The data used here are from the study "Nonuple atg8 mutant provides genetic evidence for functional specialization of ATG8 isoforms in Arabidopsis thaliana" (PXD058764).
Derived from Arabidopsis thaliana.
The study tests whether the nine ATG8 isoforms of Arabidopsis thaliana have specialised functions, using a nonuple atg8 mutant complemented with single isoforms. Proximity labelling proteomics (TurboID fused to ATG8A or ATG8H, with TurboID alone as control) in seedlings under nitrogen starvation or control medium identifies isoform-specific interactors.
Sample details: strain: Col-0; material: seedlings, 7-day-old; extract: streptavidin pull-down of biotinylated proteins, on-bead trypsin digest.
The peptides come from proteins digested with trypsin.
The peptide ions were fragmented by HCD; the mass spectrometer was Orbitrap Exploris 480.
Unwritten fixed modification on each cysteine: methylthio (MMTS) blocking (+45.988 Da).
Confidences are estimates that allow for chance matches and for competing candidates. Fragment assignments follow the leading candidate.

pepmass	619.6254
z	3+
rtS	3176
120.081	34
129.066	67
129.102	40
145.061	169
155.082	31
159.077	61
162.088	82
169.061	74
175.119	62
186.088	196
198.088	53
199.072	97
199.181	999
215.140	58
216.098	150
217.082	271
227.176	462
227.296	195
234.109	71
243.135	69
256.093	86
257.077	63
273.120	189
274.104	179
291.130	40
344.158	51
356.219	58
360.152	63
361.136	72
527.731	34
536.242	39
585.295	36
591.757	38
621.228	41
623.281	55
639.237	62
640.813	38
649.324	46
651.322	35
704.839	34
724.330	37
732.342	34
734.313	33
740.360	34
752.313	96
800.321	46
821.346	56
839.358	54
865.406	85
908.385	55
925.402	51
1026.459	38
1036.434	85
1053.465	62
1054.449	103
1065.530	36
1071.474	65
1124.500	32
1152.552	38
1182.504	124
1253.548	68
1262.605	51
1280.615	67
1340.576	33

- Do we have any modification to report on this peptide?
  No reportable modification.

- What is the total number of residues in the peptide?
  18 residues in total.

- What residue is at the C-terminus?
  S, serine.

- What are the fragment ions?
  - 234.109: y2
- 291.130: y3
- 227.176: b2
- 356.219: b3
- 865.406: b8
- 1065.530: b10
- 1152.552: b11
- 1280.615: b12
- 640.813: b12(2+)
- 704.839: b13(2+)
- 740.360: b14(2+)
- 216.098: y2-H2O
- 217.082: y2-NH3
- 273.120: y3-H2O
- 274.104: y3-NH3
- 360.152: y4-H2O
- 361.136: y4-NH3
- 1262.605: b12-H2O
- 199.181: a2
- 145.061: int. SG
- 159.077: int. AS
- 186.088: int. GQ
- 215.140: int. LE-CO
- 243.135: int. LE
- 344.158: int. SQQ

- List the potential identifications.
  1. LLEGEDAHLSSQQASGQS (99%)

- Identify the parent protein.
  Keratin, type I cytoskeletal 16 (KRT16, P08779, Homo sapiens), residues 420 to 437.

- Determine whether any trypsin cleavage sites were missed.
  No, none.

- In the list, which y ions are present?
  y2 and y3.